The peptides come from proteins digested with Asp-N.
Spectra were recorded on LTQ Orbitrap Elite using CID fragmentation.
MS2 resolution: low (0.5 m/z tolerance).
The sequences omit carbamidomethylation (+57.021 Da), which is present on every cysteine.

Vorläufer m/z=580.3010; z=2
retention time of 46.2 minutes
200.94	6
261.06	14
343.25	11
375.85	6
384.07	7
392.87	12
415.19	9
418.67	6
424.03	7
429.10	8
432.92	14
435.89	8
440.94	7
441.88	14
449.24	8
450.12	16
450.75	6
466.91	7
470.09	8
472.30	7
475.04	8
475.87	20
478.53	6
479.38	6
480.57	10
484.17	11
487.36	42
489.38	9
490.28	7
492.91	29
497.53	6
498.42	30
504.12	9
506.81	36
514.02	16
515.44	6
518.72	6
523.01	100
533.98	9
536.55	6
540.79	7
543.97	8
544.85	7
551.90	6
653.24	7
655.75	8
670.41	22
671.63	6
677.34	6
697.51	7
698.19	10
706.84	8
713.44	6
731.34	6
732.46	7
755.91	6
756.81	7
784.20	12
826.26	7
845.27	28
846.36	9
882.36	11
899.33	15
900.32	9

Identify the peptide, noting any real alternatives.
DAKNKLNDLE 99%

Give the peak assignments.
261.06 y2, 731.34 y6, 845.27 y7, 487.36 y8(2+), 523.01 y9(2+), 429.10 b4, 670.41 b6, 784.20 b7, 899.33 b8, 506.81 b9(2+), 653.24 b6-NH3, 882.36 b8-NH3, 846.36 y7 M+1, 900.32 b8 M+1

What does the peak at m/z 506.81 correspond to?
That's b9(2+) at m/z 506.81, in other words the first 9 residues (DAKNKLNDL), charge 2+.